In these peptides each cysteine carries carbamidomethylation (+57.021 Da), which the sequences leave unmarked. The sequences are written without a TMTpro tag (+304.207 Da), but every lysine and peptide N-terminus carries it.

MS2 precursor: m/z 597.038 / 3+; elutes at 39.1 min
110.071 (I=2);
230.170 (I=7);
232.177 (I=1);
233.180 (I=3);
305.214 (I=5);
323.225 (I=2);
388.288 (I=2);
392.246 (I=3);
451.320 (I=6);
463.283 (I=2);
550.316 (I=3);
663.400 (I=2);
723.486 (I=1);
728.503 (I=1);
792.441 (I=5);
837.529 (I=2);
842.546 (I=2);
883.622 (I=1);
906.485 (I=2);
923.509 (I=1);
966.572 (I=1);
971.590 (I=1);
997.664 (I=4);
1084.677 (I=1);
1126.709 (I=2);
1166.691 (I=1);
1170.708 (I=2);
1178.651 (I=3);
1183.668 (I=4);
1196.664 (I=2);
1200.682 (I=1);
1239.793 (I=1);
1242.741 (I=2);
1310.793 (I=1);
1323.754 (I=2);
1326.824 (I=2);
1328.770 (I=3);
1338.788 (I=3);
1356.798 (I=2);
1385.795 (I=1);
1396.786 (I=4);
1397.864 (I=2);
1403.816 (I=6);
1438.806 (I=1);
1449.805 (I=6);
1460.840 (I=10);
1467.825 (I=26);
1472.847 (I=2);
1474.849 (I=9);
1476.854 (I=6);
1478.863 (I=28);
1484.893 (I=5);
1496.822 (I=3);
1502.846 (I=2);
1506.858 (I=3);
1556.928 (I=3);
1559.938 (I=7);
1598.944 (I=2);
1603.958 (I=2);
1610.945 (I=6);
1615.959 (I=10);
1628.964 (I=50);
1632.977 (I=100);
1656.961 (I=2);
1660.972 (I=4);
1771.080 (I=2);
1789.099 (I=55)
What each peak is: 451.320 (y1 +K) | 883.622 (y2 +K) | 997.664 (y3 +N) | 1126.709 (y4 +E) | 1239.793 (y5 +L) | 1326.824 (y6 +S) | 1397.864 (y7 +A) | 392.246 (b1 +S) | 463.283 (b2 +A) | 550.316 (b3 +S) | 663.400 (b4 +L) | 792.441 (b5 +E) | 906.485 (b6 +N) | 1338.788 (b7 +K) | 1310.793 (a7) | 1789.099 (p) | 305.214 (whole tag)
Potential peptides:
* SASLENKK | probable
Monoisotopic mass: 1788.0927 Da | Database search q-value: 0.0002 | Source protein: Tight junction protein ZO-1 (Tjp1, A0A0G2K2P5) | Protein's organism: Rattus norvegicus | Precursor neutral mass: 1788.092 Da | Residues the ladder does not order: none

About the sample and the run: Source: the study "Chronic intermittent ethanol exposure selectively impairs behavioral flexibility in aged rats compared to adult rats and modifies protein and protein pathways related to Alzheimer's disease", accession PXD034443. The specimen is from Rattus norvegicus. Sample conditions: material: hippocampus; time: young adult (8 weeks old at start); tmt mix: ethanol gavage and water gavage rats; fraction: 10. The sample was digested using trypsin. Instrument of acquisition: Q Exactive HF.